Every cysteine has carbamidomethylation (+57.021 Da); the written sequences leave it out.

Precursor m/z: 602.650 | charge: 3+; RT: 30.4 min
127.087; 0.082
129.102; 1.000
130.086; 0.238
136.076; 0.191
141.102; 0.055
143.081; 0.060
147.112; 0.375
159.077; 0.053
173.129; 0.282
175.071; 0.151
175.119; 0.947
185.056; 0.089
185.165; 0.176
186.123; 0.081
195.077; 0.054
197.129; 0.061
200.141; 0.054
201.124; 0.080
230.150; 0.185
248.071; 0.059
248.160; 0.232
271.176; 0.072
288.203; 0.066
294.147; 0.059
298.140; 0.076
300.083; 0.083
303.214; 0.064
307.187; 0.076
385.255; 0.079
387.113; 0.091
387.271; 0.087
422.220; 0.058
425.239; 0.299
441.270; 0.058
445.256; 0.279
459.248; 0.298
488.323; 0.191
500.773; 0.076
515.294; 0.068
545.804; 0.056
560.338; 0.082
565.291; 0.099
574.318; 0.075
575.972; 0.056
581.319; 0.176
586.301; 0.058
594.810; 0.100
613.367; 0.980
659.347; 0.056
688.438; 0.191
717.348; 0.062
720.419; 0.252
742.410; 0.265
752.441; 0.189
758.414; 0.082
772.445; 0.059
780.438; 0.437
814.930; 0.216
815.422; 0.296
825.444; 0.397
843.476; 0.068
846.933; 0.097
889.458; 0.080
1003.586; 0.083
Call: INGRPIEHM[Oxidation]EPEVLR (confidence 99%)
Elemental formula: C77H128N24O24S | Monoisotopic mass: 1804.9254 Da | Backbone bonds with an ion: 8 of 14 | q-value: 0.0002 | From protein: Small ribosomal subunit protein uS9 (DPMN_006283, A0A9D4MRP1) | Protein positions: 34-48 | Organism: Dreissena polymorpha | Precursor neutral mass: 1804.928 Da
Fragment annotation: 613.367: y5 | 175.119: y1 | 780.438: b7 | 825.444: y7-CH4SO | 459.248: b8++ | 742.410: y6 | 814.930: y14-CH4SO++ | 752.441: a7 | 581.319: parent-CH4SO+++ | 846.933: y14++ | 387.271: y3 | 307.187: y5++ | 271.176: y2-NH3 | 288.203: y2 | 200.141: a2

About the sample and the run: In terms of species, the sample is from Dreissena polymorpha. The peptides come from proteins digested with trypsin. MS/MS acquired on Q Exactive HF.